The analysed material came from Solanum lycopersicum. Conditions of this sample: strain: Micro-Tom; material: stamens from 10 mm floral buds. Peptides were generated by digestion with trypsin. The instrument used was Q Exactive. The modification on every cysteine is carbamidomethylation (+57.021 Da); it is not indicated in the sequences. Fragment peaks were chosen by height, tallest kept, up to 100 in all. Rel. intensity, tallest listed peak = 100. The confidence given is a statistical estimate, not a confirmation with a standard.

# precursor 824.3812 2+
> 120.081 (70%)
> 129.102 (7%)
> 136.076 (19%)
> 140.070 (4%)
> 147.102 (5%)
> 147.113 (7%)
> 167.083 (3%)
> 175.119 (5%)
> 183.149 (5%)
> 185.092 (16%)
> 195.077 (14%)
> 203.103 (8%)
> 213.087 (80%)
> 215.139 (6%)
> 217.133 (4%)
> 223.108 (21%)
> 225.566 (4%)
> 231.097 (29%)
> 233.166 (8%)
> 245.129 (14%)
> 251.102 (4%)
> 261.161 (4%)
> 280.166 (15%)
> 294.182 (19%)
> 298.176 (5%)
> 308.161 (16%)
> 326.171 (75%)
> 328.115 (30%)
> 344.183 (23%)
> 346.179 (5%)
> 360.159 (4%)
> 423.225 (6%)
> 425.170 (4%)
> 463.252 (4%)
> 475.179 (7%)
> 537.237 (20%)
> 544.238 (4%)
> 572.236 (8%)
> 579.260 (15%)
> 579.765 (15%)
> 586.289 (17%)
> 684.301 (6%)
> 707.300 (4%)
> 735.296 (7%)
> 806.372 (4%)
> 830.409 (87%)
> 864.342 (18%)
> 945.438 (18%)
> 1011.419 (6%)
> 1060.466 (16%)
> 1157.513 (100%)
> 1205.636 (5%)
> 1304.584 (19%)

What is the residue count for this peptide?
Peptide length = 13 residues.

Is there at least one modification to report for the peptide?
Nope.

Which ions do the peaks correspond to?
y1+ = 147.113; y2+ = 294.182; y3+ = 423.225; y4+ = 586.289; y6+ = 830.409; y7+ = 945.438; y8+ = 1060.466; y9+ = 1157.513; y9++ = 579.260; y10+ = 1304.584; b2+ = 231.097; b3+ = 344.183; y1-H2O+ = 129.102; b2-H2O+ = 213.087; b3-H2O+ = 326.171; a2+ = 203.103; internal-TL = 215.139; internal-FP-CO = 217.133; internal-LF-CO = 233.166; internal-FP = 245.129; internal-LF = 261.161; internal-PDD = 328.115; internal-FPD = 360.159; internal-PDDP = 425.170; internal-PFYE = 537.237; internal-PDDPF = 572.236; internal-PFYEF = 684.301; internal-PDDPFY = 735.296; imm(F) = 120.081; imm(Y) = 136.076; y9++ isotope = 579.765

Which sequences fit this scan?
{"ETLFPDDPFYEFK": "99%"}

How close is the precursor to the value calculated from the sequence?
The m/z calculates to 824.3825, so the error is -1.6 ppm.